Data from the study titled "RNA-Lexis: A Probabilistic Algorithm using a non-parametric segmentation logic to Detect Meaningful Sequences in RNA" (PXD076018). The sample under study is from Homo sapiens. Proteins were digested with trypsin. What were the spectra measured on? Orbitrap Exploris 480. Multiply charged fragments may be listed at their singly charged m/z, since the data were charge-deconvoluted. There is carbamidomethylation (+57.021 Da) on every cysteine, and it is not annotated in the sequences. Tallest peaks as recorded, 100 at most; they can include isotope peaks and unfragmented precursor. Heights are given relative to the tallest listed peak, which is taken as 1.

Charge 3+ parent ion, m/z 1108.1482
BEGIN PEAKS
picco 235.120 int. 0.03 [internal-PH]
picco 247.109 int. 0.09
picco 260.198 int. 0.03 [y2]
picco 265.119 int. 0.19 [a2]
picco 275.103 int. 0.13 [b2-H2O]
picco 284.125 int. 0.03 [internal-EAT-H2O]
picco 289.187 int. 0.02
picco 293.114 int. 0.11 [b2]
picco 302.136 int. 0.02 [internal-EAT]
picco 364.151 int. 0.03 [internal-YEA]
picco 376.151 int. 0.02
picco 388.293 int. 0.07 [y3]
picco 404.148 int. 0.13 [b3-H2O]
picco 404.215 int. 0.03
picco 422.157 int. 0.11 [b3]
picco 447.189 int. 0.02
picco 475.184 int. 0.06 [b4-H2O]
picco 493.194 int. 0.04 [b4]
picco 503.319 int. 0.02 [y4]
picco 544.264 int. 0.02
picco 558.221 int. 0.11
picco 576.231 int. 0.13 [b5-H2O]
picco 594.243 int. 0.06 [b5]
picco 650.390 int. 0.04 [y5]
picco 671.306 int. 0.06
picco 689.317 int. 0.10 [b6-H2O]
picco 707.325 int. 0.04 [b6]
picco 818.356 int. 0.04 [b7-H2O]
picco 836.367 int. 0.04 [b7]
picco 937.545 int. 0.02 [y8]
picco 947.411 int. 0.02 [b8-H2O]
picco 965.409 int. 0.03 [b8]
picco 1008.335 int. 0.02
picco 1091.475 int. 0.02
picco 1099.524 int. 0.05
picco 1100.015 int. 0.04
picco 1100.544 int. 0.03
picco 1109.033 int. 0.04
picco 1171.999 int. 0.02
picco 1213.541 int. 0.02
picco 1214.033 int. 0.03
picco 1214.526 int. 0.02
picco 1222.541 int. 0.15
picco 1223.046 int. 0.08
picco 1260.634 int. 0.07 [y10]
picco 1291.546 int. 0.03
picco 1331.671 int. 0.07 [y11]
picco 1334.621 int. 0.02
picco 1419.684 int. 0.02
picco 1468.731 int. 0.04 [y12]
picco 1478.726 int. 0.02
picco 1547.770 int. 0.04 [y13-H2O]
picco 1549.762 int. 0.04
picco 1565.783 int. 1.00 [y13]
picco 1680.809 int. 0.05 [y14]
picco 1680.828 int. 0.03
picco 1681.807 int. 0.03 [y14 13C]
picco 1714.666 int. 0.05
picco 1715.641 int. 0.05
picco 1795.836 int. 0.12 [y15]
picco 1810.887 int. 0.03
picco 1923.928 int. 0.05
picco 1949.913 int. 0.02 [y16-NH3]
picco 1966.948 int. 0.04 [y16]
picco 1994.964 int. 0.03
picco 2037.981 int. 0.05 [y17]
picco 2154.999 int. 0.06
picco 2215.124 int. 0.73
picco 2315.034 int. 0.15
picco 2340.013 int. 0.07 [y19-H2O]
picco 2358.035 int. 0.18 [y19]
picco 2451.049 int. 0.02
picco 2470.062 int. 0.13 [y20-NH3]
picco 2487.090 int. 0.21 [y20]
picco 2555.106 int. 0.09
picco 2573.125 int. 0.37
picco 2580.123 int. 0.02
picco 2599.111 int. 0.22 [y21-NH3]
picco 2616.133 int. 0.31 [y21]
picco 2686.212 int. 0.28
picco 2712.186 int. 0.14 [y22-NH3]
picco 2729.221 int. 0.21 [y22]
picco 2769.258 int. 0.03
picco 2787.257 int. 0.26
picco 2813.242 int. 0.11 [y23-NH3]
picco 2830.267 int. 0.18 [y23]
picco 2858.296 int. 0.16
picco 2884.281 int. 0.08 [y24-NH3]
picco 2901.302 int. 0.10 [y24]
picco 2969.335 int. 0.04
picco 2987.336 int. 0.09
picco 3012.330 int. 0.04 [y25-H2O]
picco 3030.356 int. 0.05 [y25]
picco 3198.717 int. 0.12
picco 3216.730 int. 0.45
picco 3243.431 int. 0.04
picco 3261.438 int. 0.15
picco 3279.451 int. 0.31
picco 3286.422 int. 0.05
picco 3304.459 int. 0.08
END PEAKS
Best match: EYEATLEECCAK[Carbamyl]DDPHACYSTVFDKLK, high, 85%
Modifications: carbamylation on K12; Chemical formula: C141H212N36O51S3; Calculated mass: 3321.4264 Da; Bonds covered: 20 of 26; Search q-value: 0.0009; Measured neutral mass: 3321.423 Da; Residues the ladder does not order: E1-Y2, C18-Y19, S20-V22, L26-K27